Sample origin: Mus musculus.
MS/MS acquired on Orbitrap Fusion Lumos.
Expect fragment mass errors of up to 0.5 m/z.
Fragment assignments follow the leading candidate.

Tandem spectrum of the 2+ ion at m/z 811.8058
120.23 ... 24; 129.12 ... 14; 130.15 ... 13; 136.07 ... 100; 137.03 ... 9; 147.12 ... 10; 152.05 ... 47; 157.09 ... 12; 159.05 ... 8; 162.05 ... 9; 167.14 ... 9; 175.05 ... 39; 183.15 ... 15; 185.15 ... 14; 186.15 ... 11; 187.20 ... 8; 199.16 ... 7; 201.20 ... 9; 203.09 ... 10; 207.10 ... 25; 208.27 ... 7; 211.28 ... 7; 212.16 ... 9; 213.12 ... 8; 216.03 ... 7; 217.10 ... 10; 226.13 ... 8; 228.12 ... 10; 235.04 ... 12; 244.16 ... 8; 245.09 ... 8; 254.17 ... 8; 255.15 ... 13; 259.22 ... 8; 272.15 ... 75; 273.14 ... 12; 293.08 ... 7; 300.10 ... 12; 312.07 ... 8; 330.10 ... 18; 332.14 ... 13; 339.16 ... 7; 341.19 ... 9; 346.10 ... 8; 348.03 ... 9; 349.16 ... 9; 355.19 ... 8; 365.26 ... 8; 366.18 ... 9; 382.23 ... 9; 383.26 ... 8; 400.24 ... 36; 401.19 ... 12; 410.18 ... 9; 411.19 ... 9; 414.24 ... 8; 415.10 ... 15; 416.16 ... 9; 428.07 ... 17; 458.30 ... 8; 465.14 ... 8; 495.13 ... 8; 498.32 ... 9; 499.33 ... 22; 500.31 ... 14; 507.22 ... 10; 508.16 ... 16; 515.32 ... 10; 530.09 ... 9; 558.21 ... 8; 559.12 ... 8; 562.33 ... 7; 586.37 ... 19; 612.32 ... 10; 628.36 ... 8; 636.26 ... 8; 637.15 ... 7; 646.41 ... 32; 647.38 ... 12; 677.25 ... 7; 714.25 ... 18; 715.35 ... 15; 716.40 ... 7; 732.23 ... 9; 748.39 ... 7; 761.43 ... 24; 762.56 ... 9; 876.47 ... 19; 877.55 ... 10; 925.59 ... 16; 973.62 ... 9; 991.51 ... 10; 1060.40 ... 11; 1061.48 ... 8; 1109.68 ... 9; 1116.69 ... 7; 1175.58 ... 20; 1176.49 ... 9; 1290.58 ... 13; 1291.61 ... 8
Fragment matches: {"175.05": "y1", "272.15": "y2", "400.24": "y3", "499.33": "y4", "646.41": "y5", "761.43": "y6", "876.47": "y7", "991.51": "y8", "235.04": "b2", "465.14": "b4", "157.09": "y1-18", "254.17": "y2-18", "255.15": "y2-17", "382.23": "y3-18", "1060.40": "y9-98", "1175.58": "y10-98", "1290.58": "y11-98", "217.10": "b2-18", "332.14": "b3-18", "207.10": "a2", "401.19": "y3 isotope", "647.38": "y5 isotope", "762.56": "y6 isotope", "877.55": "y7 isotope", "1061.48": "y9-98 isotope", "1176.49": "y10-98 isotope", "1291.61": "y11-98 isotope"}
Putative peptide: FSDDS[Phospho]DDDFVQPR (very strong, 98%)
Calculated monoisotopic mass: 1621.5934 Da; Precursor error: +2.3 ppm; From protein: Transcription intermediary factor 1-alpha (Trim24, Q64127); Protein positions: 1025-1037; Organism: Mus musculus; Residues the ladder does not order: F1-S2